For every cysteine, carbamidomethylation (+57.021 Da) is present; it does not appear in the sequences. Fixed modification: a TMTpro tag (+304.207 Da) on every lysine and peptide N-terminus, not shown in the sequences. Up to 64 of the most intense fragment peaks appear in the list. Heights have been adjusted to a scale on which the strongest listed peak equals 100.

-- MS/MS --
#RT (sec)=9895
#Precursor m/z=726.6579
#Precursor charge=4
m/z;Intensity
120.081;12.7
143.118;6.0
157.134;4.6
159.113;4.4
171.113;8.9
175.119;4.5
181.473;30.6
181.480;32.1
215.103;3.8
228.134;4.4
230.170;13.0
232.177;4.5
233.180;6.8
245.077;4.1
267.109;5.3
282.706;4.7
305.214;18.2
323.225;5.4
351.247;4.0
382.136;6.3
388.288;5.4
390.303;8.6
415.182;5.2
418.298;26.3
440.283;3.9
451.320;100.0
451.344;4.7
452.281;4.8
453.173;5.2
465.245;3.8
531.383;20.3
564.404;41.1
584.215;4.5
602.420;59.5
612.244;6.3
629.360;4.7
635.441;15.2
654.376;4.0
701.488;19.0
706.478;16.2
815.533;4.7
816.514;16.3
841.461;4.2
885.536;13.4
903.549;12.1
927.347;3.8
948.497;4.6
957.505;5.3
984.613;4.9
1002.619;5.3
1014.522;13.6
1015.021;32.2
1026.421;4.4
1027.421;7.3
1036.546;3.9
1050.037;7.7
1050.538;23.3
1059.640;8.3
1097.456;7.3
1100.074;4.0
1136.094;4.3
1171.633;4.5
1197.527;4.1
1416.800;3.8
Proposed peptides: {"ILAVN[Deamidated]SVGLEDVMHEDAVAALK": "firm"}
Modifications: deamidation on N5
Chemical formula: C116[13C]14H217N27[15N]4O40S
Calculated mass: 2902.5971 Da
Mass error: +1.9 ppm
Matched intensity: 67%
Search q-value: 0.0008
Observed mass: 2902.602 Da
Peak labels:
ion	m/z
y1	451.32
b3	602.42
y2	564.40
b16^2 isotope	1015.02
b1	418.30
b2	531.38
b4	701.49
tag ion	305.21
b5	816.51
y4	706.48
y3	635.44
b16^2	1014.52
b6-H2O	885.54
b6	903.55
int. AV	171.11
a1	390.30
b8	1059.64
b17^2	1050.04
int. HED	382.14
int. AV-CO	143.12
b7	1002.62
int. HE	267.11
int. HEDA	453.17
int. GLED	415.18
b7-H2O	984.61
y2^2	282.71
y9^2	629.36
b15-NH3^2	948.50
int. ED	245.08
b11	1416.80
int. VN[Deamidated]	215.10

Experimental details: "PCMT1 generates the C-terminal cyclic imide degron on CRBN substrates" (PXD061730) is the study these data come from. Species in the dataset: Homo sapiens and Mus musculus. The study tests whether the enzyme PCMT1 forms the C-terminal cyclic imide degron recognised by cereblon (CRBN), and how PCMT1 and CRBN regulate substrates such as GLUL and PPA1. The deposited runs are high-pH fractions of one TMT-multiplexed proteome of hippocampus from wild-type and Crbn knockout mice, with 4 mice per genotype. Sample details: run type: fraction series; material: hippocampus; tmt channels: wild type and Crbn knockout mice (4 each); fraction: 14. The peptides result from digestion with trypsin. Instrument: Orbitrap Eclipse (fragmentation by HCD).